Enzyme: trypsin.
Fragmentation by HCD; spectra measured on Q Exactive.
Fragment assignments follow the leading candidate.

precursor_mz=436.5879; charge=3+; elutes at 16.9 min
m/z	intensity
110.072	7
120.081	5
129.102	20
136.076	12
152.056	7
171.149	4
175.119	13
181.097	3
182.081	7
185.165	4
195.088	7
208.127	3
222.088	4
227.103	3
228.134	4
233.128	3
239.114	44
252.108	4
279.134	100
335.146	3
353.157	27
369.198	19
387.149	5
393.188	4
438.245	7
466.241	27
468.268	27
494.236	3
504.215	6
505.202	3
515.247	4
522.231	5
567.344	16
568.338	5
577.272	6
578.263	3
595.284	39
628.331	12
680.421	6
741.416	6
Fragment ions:
175.119,y1 +R
369.198,y3 +GH
468.268,y4 +V
680.421,y6 +IV
628.331,b6
741.416,b7 +I
387.149,internal-DN[Deamidated]GV
110.072,H immonium
Sequence: IKDN[Deamidated]GVIVVGHR (0.75)
Observed mass: 1306.742 Da